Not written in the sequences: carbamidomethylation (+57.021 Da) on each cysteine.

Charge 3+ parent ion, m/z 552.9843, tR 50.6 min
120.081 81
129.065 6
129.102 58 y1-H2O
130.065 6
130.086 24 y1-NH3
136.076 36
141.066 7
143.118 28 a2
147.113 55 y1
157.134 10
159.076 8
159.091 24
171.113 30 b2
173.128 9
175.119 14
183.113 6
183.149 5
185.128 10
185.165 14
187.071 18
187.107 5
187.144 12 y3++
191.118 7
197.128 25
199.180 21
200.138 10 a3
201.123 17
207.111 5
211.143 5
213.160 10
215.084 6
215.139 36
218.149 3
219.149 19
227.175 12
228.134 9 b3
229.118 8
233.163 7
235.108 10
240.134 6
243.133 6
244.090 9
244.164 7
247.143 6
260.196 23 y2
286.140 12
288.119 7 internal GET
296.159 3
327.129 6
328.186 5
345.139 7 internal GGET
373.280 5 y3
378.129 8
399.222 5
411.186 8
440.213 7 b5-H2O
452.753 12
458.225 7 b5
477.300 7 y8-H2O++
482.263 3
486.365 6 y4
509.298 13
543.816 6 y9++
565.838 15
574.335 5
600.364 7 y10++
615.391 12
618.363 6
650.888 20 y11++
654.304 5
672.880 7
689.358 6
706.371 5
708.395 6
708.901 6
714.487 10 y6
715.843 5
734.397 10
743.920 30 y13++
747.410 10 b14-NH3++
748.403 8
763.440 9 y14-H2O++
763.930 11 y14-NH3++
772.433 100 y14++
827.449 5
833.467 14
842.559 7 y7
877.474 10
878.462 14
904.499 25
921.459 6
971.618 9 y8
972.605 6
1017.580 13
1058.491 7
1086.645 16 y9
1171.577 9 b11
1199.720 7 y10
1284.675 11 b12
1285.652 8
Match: LGGETLDEKVELLIK [0.99]
Modifications: none; Calculated mass: 1655.9346 Da; Explained intensity: 42%; Bond coverage: 13 of 14; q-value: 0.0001; Order not fixed by the main ion series: V10-E11

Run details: For digestion, trypsin was used.